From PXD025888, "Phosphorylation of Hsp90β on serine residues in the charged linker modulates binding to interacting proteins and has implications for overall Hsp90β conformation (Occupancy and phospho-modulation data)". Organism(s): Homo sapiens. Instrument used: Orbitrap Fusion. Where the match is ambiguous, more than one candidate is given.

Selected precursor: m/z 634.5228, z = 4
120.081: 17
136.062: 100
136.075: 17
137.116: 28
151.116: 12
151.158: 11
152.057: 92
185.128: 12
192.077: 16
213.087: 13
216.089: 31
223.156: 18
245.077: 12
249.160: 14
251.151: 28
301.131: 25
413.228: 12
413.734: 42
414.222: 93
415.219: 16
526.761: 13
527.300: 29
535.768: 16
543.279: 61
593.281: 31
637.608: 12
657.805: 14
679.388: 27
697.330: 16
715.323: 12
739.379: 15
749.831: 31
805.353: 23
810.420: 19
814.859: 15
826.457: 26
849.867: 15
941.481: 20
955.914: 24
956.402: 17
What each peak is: 185.128 is y1 | 543.279 is y4 | 679.388 is y5 | 826.457 is y6 | 413.734 is y6(2+) | 941.481 is y7 | 535.768 is y8(2+) | 593.281 is y9(2+) | 657.805 is y10(2+) | 715.323 is y11(2+) | 527.300 is b4 | 739.379 is b6 | 810.420 is b7 | 526.761 is y8-18(2+) | 749.831 is y12-98(2+) | 849.867 is y14-98(2+) | 955.914 is y16-98(2+) | 249.160 is a2 | 213.087 is PD internal | 223.156 is HL-28 internal | 245.077 is DE internal | 251.151 is HL internal | 301.131 is YH internal | 413.228 is FK[Label:13C(6)15N(2)]E internal | 414.222 is YHL internal | 120.081 is imm(F) | 136.075 is imm(Y) | 415.219 is YHL internal+i | 956.402 is y16-98(2+)+i
Ranking:
  IYHLPDAES[Phospho]DEDEDFK[Label:13C(6)15N(2)]EQTR[Label:13C(6)15N(4)], secure
PTMs: phosphorylation on S9, a heavy SILAC label on K16 and a heavy SILAC label on R20 | Monoisotopic mass: 2534.0605 Da | Mass error: +0.6 ppm | Bond coverage: 12 of 19 | Protein match: Septin-2 (SEPTIN2, Q15019) | Protein positions: 210-229 | Species: Homo sapiens | Neutral mass: 2534.062 Da | Stretches of unproven order: I1-L4, P5-D6, E8-S9, E17-T19